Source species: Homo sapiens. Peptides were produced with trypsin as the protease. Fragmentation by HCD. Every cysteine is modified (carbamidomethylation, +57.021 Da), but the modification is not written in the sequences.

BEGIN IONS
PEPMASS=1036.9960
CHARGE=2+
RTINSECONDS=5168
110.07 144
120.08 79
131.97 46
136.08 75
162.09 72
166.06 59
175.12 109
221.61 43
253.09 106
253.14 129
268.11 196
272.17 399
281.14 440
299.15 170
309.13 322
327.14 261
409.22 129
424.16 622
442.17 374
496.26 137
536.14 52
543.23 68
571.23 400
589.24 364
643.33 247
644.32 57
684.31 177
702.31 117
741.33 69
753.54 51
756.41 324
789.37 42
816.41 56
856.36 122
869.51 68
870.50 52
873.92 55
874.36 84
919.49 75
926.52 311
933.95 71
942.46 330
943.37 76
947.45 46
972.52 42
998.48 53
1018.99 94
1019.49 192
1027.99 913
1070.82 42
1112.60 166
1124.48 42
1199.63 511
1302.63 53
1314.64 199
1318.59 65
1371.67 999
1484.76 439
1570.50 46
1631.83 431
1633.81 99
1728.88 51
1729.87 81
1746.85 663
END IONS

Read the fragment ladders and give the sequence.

The neutral mass of the precursor (m/z 1036.9960, 2+) is 2071.977 Da.

Take water plus a proton (19.018) as the start and read the y series from the C-terminus:
y1 175.12: +156.10 = R
y2 272.17: +97.05 = P
y3 409.22: +137.05 = H
y4 496.26: +87.04 = S
y5 643.33: +147.07 = F
y6 756.41: +113.08 = L/I
y8 926.52: +170.11 = a gap (could be A + V, or G + L/I, in either order)
y9 1112.60: +186.08 = W
y10 1199.63: +87.03 = S
y11 1314.64: +115.01 = D
y12 1371.67: +57.03 = G
y13 1484.76: +113.09 = L/I
y14 1631.83: +147.07 = F
y15 1746.85: +115.02 = D
Whole peptide (MH+) minus the last y ion: 326.13 = maybe Y + Y

b series (read from the N-terminus; start 1.007, a proton):
b2 327.14: +326.13 = maybe Y + Y
b3 442.17: +115.03 = D
b4 589.24: +147.07 = F
b5 702.31: +113.07 = L/I
b7 874.36: +172.05 = a gap (could be D + G, in either order)

Together the steps give <gap 326.13>DFLGDSW<gap 170.11>LFSHPR, with each open stretch written as its mass. I and L are not distinguished.

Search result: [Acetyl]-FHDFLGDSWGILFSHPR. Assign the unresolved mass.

326.13 Da is [Acetyl]-FH, whose residues add up to 326.138.
170.11 Da is GI, whose residues add up to 170.106.
The peptide's calculated mass is 2071.990 Da.

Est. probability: 90%
Peak assignments: 1371.67 y12, 1027.99 precursor-H2O++, 1746.85 y15, 424.16 b3-H2O, 1199.63 y10, 1484.76 y13, 1631.83 y14, 571.23 b4-H2O, 272.17 y2, 442.17 b3, 589.24 b4, 942.46 y16++, 756.41 y6, 309.13 b2-H2O, 926.52 y8, 327.14 b2, 643.33 y5, 1314.64 y11, 684.31 b5-H2O, 299.15 a2, 1112.60 y9, 110.07 Imm-H, 496.26 y4, 409.22 y3, 856.36 b7-H2O, 702.31 b5, 175.12 y1, 253.09 internal HD, 874.36 b7, 120.08 Imm-F, 162.09 a1, 933.95 y16-NH3++, 741.33 b6-H2O, 816.41 y14++, 873.92 y15++, 789.37 b13++